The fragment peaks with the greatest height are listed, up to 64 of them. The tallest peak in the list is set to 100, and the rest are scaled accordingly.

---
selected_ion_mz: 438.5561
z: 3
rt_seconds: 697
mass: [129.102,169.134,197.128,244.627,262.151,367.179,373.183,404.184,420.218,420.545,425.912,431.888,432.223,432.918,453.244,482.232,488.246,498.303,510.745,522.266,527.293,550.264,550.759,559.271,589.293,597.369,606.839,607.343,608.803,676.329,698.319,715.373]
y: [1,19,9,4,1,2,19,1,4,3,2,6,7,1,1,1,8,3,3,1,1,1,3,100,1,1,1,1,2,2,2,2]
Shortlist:
1. PVPGTGNRDSGTR: strong
Modified residues: none | Calculated monoisotopic mass: 1312.6484 Da | Error: -1.4 ppm | Backbone bonds with an ion: 5 of 12 | Precursor neutral mass: 1312.646 Da
Annotation:
420.218	y4
482.232	y9(2+)
510.745	y10(2+)
559.271	y11(2+)
373.183	y11(3+)
608.803	y12(2+)
197.128	b2
550.264	y11-H2O(2+)
550.759	y11-NH3(2+)
169.134	a2

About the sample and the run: Recorded for this sample: run type: standard. How were the ions fragmented? By HCD. These are synthetic peptides, not a digest.